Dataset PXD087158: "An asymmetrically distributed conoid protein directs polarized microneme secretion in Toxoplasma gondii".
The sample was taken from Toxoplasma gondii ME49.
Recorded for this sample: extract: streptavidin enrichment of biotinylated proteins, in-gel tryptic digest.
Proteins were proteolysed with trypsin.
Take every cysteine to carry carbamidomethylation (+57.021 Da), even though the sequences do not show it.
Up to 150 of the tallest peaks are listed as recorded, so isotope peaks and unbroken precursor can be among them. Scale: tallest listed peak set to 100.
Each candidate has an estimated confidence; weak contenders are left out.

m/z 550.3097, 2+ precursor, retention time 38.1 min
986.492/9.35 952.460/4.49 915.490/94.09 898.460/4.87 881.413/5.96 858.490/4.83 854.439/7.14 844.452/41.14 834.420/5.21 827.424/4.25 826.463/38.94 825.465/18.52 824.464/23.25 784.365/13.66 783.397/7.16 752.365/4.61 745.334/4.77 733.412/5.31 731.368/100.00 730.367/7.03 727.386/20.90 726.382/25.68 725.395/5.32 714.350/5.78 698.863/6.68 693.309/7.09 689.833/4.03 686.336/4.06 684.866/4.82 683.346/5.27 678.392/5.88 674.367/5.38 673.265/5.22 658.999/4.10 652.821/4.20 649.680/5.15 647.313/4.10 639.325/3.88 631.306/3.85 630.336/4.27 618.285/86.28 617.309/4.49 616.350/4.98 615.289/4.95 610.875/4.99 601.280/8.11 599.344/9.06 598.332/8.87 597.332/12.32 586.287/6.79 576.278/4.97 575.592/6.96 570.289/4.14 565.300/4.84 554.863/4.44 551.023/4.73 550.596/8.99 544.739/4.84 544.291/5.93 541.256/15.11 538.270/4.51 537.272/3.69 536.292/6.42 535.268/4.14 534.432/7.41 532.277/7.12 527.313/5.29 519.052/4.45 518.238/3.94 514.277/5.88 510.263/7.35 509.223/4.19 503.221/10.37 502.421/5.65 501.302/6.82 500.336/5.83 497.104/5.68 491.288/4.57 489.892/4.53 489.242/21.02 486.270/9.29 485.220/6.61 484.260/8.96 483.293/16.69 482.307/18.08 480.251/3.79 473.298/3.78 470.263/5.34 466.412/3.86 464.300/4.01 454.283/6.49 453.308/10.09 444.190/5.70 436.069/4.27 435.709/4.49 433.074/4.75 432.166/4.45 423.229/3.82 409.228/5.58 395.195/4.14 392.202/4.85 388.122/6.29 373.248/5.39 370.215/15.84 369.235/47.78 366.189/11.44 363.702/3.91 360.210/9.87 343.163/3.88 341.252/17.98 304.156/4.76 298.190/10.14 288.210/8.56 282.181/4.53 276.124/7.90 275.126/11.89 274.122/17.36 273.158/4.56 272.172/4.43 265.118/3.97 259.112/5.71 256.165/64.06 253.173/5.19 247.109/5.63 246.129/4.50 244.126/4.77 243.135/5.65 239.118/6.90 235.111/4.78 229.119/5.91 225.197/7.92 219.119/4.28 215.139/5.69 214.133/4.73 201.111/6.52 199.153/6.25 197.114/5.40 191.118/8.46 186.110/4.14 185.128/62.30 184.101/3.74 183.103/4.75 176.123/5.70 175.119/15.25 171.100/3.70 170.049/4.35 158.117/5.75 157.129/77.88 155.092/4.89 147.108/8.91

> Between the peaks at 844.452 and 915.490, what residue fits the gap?
Observed 71.038, residue mass 71.037, matched to alanine (A).

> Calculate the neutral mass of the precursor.
Neutral mass: 1098.605 Da; formula: (m/z − 1.00728) × 2.

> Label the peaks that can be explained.
175.119 y1, 489.242 y4, 618.285 y5, 731.368 y6, 366.189 y6++, 844.452 y7, 915.490 y8, 185.128 b2, 256.165 b3, 827.424 y7-NH3, 898.460 y8-NH3

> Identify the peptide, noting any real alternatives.
AIALIEEANR
Certainty: 0.99
Likely also present: LCVQDLPPR, 2+, precursor 549.29. Ions: 272.172 y2, 274.122 b2, 482.307 y4, 597.332 y5, 725.395 y6, 824.464 y7